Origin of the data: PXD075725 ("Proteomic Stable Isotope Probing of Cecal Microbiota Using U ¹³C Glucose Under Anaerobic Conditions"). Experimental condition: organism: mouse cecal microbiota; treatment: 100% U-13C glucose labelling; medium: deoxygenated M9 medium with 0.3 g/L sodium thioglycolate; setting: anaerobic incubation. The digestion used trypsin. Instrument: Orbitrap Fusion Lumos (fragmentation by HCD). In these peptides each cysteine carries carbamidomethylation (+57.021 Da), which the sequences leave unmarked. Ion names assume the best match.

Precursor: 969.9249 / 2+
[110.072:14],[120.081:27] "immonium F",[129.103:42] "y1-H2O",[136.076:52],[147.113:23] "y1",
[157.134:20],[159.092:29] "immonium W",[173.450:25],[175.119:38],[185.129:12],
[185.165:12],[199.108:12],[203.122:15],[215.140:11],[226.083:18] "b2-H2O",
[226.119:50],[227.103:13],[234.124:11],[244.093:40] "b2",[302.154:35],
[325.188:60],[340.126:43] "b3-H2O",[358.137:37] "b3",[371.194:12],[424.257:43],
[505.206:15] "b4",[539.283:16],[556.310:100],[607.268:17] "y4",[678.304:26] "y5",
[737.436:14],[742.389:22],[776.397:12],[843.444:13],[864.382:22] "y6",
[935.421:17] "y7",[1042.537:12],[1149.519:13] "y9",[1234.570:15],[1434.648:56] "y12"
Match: ENNFPTSDVAWANCWK
Chance of being right: 0.99
Alternative assignments: none close
PTMs: only the fixed ones
Theoretical neutral mass: 1937.8366 Da
Precursor mass error: -0.7 ppm
Bond coverage: 9 of 15
Observed mass: 1937.835 Da